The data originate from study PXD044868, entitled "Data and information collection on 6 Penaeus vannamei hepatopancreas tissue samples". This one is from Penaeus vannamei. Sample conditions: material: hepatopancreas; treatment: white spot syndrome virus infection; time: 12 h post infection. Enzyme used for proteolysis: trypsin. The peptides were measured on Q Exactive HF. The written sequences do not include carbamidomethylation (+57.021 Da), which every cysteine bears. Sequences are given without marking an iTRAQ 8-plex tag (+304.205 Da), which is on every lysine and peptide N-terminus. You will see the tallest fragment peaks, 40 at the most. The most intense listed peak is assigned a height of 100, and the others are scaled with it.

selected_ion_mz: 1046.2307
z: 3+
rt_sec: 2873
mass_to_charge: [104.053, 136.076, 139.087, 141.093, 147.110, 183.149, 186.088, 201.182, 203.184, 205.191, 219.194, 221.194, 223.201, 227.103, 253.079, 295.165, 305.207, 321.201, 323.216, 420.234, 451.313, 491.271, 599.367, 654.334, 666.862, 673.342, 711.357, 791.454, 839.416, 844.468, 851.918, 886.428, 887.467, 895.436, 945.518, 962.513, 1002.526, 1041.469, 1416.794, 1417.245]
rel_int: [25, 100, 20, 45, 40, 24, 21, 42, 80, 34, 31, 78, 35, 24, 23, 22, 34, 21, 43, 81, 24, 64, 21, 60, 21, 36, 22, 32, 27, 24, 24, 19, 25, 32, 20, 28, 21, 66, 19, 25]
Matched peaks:
| m/z | ion |
|---|---|
| 962.51 | b6 |
| 1002.53 | y9 |
Rank 1: SNVEIDKENEGVVISEAELLGQR
Estimated confidence: possible
Other possibilities: GLPAGCAARPRPGALGAGSSRLGGNARER (unlikely)
Observed mass: 3135.670 Da